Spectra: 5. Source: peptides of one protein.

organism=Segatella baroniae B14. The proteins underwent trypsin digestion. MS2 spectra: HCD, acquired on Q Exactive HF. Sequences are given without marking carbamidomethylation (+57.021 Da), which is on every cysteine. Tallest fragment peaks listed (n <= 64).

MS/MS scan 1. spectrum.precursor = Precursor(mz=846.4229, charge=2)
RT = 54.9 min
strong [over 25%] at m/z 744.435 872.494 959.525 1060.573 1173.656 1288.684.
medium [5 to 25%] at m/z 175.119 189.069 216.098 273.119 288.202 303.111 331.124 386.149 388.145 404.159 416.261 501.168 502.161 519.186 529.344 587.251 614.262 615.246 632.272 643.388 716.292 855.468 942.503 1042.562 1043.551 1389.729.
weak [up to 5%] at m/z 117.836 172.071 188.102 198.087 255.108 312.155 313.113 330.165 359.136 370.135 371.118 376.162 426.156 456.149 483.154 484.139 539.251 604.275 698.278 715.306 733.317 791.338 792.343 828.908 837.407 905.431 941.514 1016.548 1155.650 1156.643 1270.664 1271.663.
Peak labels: 175.119: y1, 288.202: y2, 416.261: y3, 529.344: y4, 643.388: y5, 744.435: y6, 872.494: y7, 959.525: y8, 1060.573: y9, 1173.656: y10, 1288.684: y11, 1389.729: y12, 189.069: b2, 303.111: b3, 404.159: b4, 519.186: b5, 632.272: b6, 733.317: b7, 855.468: y7-NH3, 941.514: y8-H2O, 942.503: y8-NH3, 1042.562: y9-H2O, 1043.551: y9-NH3, 1155.650: y10-H2O, 1270.664: y11-H2O, 1271.663: y11-NH3, 386.149: b4-H2O, 502.161: b5-NH3, 614.262: b6-H2O, 615.246: b6-NH3, 715.306: b7-H2O, 716.292: b7-NH3, 376.162: a4, 604.275: a6, 172.071: GN internal, 188.102: NT-CO internal, 198.087: NT-H2O internal, 216.098: NT internal, 255.108: GNT-H2O internal, 273.119: GNT internal, 312.155: TDL-H2O internal, 313.113: NTD-H2O internal, 330.165: TDL internal, 331.124: NTD internal, 388.145: GNTD internal
Putative peptide: MGNTDLTSQTNLQLR [99%]

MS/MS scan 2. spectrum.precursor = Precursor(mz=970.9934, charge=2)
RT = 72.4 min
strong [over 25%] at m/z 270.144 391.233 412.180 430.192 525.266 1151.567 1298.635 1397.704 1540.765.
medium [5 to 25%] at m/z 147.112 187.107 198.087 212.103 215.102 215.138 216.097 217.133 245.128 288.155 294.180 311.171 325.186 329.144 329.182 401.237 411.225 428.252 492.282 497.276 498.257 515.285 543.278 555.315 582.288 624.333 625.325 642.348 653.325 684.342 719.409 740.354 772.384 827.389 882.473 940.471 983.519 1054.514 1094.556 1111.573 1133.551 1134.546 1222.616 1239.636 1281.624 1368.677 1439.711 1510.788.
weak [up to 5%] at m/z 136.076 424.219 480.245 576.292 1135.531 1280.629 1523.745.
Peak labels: 147.112: y1, 294.180: y2, 391.233: y3, 492.282: y4, 719.409: y6, 882.473: y7, 983.519: y8, 1111.573: y9, 1239.636: y10, 1368.677: y11, 1439.711: y12, 1540.765: y13, 288.155: b3, 401.237: b4, 1094.556: y9-NH3, 1523.745: y13-NH3, 270.144: b3-H2O, 555.315: b6-H2O, 940.471: b9-H2O, 311.171: NLT-H2O internal, 329.182: NLT internal, 136.076: Imm-Y
Putative peptide: SSLLTAEQQTYNLTPFK [90%]
Looks chimeric with: DVNTLVFPNLSSANSAYK, charge 2, m/z 970.49; its peaks: 215.102: b2, 329.144: b3, 430.192: b4, 543.278: b5, 582.288: y5, 642.348: b6, 653.325: y6, 740.354: y7, 827.389: y8, 1054.514: y10, 1151.567: y11, 1298.635: y12, 1397.704: y13, 1510.788: y14

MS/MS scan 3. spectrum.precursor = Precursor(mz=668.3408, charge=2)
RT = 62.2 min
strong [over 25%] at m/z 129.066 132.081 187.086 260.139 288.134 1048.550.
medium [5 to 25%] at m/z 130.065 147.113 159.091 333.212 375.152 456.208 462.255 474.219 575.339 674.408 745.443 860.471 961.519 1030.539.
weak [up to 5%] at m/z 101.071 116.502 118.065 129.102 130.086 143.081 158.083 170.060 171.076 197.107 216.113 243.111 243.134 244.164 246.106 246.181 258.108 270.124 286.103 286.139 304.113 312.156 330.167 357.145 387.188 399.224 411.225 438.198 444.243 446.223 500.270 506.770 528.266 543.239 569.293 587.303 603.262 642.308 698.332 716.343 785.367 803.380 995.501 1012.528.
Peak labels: 147.113: y1, 246.181: y2, 333.212: y3, 462.255: y4, 575.339: y5, 674.408: y6, 745.443: y7, 860.471: y8, 961.519: y9, 1048.550: y10, 288.134: b2, 129.102: y1-H2O, 130.086: y1-NH3, 444.243: y4-H2O, 1030.539: y10-H2O, 270.124: b2-H2O, 260.139: a2, 243.134: IE internal, 286.103: STD-H2O internal, 286.139: DAV internal, 304.113: STD internal, 312.156: IES-H2O internal, 330.167: IES internal, 375.152: STDA internal, 387.188: TDAV internal, 399.224: DAVI internal, 159.091: Imm-W
Putative peptide: TWSTDAVIESVK [99%]

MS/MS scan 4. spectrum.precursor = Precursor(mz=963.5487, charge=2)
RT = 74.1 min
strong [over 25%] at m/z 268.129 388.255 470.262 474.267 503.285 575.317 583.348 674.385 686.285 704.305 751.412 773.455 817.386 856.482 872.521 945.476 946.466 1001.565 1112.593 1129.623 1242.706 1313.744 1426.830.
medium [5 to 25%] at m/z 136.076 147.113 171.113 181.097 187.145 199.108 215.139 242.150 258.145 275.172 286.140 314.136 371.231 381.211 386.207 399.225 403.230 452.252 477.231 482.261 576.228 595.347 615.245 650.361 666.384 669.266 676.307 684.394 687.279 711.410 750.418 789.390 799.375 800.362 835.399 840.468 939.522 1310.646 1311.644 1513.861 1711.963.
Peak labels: 147.113: y1, 275.172: y2, 403.230: y3, 474.267: y4, 575.317: y5, 674.385: y6, 773.455: y7, 872.521: y8, 1001.565: y9, 1129.623: y10, 1242.706: y11, 1313.744: y12, 1426.830: y13, 1513.861: y14, 1711.963: y16, 856.482: y16++, 215.139: b2, 684.394: b7, 258.145: y2-NH3, 386.207: y3-NH3, 1112.593: y10-NH3, 482.261: b5-H2O, 595.347: b6-H2O, 666.384: b7-H2O, 187.145: a2, 171.113: TP-CO internal, 181.097: TP-H2O internal, 199.108: TP internal, 242.150: LQ internal, 268.129: PTS-H2O internal, 286.140: PTS internal, 371.231: VVTA internal, 399.225: PTSL internal, 470.262: LQEV internal, 583.348: PTSLAL internal
Putative peptide: LTPTSLALQEVVVTAQQK [99%]

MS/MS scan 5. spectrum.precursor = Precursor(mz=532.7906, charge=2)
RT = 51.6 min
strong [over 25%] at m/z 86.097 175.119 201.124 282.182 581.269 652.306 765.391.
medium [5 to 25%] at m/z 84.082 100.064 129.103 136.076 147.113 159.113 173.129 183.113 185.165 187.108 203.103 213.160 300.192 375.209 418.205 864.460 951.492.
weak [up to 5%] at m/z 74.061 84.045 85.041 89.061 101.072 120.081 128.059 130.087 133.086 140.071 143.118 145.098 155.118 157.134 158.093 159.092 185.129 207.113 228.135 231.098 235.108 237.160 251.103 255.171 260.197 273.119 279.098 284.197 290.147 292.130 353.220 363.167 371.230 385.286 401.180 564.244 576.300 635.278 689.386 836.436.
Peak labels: 175.119: y1, 290.147: y2, 418.205: y3, 581.269: y4, 652.306: y5, 765.391: y6, 864.460: y7, 951.492: y8, 201.124: b2, 300.192: b3, 158.093: y1-NH3, 273.119: y2-NH3, 401.180: y3-NH3, 564.244: y4-NH3, 635.278: y5-NH3, 183.113: b2-H2O, 282.182: b3-H2O, 173.129: a2, 157.134: LA-CO internal, 159.113: SV-CO internal, 185.129: LA internal, 185.165: VL-CO internal, 187.108: SV internal, 207.113: AY-CO internal, 213.160: VL internal, 235.108: AY internal, 284.197: VLA internal, 292.130: YQ internal, 363.167: AYQ internal, 371.230: SVLA internal, 84.045: Imm-Q-NH3, 86.097: Imm-L/I, 101.072: Imm-Q, 136.076: Imm-Y
Putative peptide: ISVLAYQDR [99%]

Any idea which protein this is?
Putative outer membrane receptor (PBR_0299, D8E075).

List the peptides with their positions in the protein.
LTPTSLALQEVVVTAQQK (90-107), MGNTDLTSQTNLQLR (142-156), ISVLAYQDR (613-621), TWSTDAVIESVK (698-709), SSLLTAEQQTYNLTPFK (710-726).

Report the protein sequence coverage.
Out of 848 residues, 71; that is 8%.